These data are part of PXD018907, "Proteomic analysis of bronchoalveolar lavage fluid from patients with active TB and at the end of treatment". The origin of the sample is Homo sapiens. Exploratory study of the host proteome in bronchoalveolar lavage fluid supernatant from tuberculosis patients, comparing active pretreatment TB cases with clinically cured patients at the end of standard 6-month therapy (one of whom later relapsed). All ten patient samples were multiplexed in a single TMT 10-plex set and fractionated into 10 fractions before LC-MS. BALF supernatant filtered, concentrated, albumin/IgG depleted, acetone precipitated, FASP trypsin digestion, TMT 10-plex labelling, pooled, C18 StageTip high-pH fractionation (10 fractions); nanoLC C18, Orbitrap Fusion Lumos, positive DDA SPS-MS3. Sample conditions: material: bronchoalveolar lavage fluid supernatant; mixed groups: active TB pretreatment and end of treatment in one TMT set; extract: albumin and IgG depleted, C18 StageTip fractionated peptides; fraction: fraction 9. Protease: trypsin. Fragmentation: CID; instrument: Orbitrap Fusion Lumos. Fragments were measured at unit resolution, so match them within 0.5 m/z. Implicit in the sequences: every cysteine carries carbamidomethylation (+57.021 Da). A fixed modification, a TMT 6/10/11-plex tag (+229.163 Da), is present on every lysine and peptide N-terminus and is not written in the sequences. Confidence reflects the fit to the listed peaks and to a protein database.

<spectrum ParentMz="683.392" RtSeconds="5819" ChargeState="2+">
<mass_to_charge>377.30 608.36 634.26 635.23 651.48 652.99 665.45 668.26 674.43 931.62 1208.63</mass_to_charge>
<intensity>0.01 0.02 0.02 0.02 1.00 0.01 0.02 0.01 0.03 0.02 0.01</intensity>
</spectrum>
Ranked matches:
* FAQLLEM(ox)LR, probability 90%
Mods: oxidation on M7
Chemical formula: C59[13C]4H105N14[15N]O16S
Calculated mass: 1364.7689 Da
Share of listed intensity explained: 6%
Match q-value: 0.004
Organism: Homo sapiens
Residues the ladder does not order: A2-E6, M7-R9
Peak annotations: 377.30 -> b1+; 931.62 -> b6+; 674.43 -> parent-H2O++